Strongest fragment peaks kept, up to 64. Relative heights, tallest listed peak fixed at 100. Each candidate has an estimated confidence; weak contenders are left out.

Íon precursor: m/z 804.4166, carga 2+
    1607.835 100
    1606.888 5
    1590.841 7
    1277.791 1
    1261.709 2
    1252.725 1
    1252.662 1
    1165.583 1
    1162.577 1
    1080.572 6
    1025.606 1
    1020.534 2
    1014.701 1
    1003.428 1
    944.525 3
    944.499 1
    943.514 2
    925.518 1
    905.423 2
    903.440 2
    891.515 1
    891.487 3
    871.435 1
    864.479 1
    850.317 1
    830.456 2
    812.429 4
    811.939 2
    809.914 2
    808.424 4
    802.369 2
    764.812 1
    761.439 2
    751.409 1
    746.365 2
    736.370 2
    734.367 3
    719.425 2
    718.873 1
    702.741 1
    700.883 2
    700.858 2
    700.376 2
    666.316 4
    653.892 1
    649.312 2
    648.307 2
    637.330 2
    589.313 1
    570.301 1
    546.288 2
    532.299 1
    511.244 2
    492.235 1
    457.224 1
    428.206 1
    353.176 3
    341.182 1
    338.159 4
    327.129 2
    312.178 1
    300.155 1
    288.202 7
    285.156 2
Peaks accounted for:
y2: 288.202
y9: 943.514
y10: 1080.572
y12: 1252.662
y13++: 700.376
b8: 891.487
b9: 1020.534
y6-H2O: 570.301
y8-H2O: 812.429
y9-H2O: 925.518
b3-H2O: 338.159
precursor: 1607.835
y13++ 13C: 700.883
y9 13C: 944.525
Proposed peptide: HAFATHLLEGGADLR
How sure: 90%
Formula: C71H110N22O21
Theoretical neutral mass: 1606.8216 Da
Intensity explained: 60%
Cleavages seen: 7 of 14
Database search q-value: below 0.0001
Protein match: Tyrosine recombinase XerD (xerD, Q9A437)
Position in protein: 251-265
Protein's organism: Caulobacter vibrioides
Precursor neutral mass: 1606.819 Da
Order not fixed by the main ion series: H1-A2, A4-T5, G10-D13, L14-R15

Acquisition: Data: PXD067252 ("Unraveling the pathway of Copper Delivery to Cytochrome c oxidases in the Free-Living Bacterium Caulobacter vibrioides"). The sample comes from Caulobacter vibrioides NA1000. Sample details: strain: NA1000; material: whole cells. The protein sample was treated with trypsin for digestion. MS/MS acquired on timsTOF Pro.